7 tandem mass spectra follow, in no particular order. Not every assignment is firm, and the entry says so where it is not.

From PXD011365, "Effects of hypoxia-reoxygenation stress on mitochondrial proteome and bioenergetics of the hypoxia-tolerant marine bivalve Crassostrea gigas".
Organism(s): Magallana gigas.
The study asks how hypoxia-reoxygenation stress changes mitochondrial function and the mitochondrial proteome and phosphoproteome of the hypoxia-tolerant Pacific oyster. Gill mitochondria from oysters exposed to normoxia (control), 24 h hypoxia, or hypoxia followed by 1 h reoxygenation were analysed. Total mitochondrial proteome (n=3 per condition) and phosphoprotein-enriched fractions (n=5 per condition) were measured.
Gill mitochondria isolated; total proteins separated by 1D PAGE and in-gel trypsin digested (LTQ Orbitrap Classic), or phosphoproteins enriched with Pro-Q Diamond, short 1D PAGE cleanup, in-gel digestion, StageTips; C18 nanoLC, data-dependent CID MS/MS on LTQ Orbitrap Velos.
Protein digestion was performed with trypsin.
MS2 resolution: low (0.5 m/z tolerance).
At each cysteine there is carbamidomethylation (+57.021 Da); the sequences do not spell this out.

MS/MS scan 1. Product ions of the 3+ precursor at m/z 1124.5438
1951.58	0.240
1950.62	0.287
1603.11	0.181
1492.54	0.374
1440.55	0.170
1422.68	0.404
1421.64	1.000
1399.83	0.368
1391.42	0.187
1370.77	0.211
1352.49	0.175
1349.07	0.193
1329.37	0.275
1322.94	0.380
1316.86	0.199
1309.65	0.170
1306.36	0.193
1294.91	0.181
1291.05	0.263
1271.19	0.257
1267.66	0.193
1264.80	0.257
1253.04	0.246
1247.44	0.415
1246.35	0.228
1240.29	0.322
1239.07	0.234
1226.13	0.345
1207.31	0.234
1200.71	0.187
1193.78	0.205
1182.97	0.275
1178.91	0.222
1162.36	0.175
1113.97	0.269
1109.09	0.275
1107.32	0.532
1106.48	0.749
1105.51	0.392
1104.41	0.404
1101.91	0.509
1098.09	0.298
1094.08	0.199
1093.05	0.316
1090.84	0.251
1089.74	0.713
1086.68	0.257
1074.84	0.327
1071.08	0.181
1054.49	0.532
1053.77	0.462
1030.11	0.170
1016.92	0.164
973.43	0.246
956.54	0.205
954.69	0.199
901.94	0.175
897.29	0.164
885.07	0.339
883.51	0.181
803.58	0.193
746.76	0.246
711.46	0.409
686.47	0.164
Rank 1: no reliable match

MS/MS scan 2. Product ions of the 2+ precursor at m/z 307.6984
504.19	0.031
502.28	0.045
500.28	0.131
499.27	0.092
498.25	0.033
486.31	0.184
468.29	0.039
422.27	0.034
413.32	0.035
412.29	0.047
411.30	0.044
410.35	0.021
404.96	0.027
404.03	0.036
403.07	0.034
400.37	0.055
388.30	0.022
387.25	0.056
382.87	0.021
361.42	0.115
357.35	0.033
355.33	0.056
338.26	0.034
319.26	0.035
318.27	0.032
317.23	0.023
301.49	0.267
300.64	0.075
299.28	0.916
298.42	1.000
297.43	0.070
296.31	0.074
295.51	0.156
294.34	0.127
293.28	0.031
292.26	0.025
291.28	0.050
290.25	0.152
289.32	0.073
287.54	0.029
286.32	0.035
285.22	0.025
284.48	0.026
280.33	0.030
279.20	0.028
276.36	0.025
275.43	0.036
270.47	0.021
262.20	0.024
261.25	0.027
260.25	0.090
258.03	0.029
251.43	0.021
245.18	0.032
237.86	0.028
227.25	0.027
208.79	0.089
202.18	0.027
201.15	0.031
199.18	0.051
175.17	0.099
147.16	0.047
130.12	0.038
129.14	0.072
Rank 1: unassigned

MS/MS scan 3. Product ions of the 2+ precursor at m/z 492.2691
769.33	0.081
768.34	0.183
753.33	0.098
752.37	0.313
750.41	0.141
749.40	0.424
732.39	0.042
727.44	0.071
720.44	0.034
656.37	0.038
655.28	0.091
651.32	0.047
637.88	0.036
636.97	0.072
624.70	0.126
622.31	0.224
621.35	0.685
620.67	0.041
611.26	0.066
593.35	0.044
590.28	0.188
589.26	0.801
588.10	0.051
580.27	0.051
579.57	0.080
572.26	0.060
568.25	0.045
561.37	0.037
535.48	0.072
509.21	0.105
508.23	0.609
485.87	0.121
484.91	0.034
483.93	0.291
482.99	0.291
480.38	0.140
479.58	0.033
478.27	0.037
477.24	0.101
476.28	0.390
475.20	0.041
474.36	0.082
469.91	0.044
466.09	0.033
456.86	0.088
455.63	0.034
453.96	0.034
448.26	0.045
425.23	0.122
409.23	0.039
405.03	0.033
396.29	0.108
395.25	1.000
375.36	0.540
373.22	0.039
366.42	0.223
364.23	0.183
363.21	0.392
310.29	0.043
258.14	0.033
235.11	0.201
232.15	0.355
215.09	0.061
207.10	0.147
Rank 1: IFTNLYGR
Probability: 40%
Labelled peaks:
769.33	0.081 n/a
768.34	0.183 n/a
753.33	0.098 b6 isotope
752.37	0.313 b6
750.41	0.141 n/a
749.40	0.424 n/a
732.39	0.042 n/a
727.44	0.071 n/a
720.44	0.034 n/a
656.37	0.038 n/a
655.28	0.091 n/a
651.32	0.047 n/a
637.88	0.036 n/a
636.97	0.072 n/a
624.70	0.126 n/a
622.31	0.224 y5
621.35	0.685 n/a
620.67	0.041 n/a
611.26	0.066 n/a
593.35	0.044 n/a
590.28	0.188 b5 isotope
589.26	0.801 b5
588.10	0.051 n/a
580.27	0.051 n/a
579.57	0.080 n/a
572.26	0.060 b5-NH3
568.25	0.045 n/a
561.37	0.037 a5
535.48	0.072 n/a
509.21	0.105 y4 isotope
508.23	0.609 y4
485.87	0.121 n/a
484.91	0.034 n/a
483.93	0.291 n/a
482.99	0.291 n/a
480.38	0.140 n/a
479.58	0.033 n/a
478.27	0.037 n/a
477.24	0.101 b4 isotope
476.28	0.390 b4
475.20	0.041 n/a
474.36	0.082 n/a
469.91	0.044 n/a
466.09	0.033 n/a
456.86	0.088 n/a
455.63	0.034 n/a
453.96	0.034 n/a
448.26	0.045 a4
425.23	0.122 n/a
409.23	0.039 n/a
405.03	0.033 n/a
396.29	0.108 y3 isotope
395.25	1.000 y3
375.36	0.540 n/a
373.22	0.039 n/a
366.42	0.223 n/a
364.23	0.183 n/a
363.21	0.392 n/a
310.29	0.043 n/a
258.14	0.033 n/a
235.11	0.201 n/a
232.15	0.355 y2
215.09	0.061 y2-NH3
207.10	0.147 n/a

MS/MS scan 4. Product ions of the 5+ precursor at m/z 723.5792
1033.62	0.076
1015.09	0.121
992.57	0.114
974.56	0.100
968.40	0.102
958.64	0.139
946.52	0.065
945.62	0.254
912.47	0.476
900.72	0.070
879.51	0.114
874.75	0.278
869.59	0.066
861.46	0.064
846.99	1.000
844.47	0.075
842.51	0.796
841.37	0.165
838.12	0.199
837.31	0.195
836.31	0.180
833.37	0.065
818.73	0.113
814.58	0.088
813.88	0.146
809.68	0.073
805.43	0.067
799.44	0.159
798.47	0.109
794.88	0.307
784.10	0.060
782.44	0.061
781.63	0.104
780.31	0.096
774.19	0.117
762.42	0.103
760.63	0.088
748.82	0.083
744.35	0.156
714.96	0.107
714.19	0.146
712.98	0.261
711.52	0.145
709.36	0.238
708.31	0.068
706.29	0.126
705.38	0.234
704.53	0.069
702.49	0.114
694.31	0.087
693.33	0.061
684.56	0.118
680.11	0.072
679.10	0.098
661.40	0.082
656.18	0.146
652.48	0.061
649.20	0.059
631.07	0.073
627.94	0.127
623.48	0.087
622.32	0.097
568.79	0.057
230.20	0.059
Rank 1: no confident match

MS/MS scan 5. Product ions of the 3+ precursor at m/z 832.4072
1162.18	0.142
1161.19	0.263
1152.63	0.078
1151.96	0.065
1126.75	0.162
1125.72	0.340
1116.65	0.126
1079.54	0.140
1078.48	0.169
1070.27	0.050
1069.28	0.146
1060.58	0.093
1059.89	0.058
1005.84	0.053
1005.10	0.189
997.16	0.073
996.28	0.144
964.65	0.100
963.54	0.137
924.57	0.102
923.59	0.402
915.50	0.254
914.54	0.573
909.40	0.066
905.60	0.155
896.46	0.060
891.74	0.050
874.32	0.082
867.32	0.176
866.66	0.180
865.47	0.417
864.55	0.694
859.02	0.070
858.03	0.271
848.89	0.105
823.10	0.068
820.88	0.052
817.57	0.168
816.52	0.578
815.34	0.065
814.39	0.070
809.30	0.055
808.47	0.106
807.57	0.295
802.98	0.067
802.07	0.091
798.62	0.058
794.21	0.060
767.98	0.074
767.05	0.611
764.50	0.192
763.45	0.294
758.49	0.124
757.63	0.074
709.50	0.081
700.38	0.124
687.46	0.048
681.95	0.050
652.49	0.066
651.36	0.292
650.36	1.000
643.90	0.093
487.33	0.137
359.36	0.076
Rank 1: no reliable match

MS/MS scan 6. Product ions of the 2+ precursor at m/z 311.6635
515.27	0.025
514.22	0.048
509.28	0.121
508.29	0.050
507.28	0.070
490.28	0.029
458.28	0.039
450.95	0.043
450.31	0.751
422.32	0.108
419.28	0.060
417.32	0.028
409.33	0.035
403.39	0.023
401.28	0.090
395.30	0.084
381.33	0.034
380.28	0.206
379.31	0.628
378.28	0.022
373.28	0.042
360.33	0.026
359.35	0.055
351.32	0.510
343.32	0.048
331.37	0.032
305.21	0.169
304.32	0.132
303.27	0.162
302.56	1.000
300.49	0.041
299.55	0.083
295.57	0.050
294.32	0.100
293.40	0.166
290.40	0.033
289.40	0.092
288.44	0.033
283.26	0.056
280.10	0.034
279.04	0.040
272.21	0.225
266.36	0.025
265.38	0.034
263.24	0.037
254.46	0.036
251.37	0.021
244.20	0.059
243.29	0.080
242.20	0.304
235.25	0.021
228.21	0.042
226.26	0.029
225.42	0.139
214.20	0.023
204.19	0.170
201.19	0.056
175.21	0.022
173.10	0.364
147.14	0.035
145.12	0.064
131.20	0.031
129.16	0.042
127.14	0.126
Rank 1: no reliable match

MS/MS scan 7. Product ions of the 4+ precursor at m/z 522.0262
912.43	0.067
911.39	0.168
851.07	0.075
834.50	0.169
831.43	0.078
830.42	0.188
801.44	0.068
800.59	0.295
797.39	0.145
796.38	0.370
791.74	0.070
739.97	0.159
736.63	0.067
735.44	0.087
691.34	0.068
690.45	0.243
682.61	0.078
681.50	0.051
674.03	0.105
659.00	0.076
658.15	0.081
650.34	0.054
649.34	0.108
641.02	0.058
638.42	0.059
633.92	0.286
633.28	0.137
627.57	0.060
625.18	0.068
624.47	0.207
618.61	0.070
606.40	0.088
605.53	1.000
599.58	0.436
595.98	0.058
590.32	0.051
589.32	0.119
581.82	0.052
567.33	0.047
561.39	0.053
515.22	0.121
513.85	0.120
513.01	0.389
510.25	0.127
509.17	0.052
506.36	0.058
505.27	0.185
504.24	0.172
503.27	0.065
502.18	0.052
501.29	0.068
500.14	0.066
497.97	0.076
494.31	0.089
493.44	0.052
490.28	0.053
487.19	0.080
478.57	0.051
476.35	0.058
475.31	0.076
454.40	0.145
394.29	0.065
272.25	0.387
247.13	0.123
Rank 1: not identified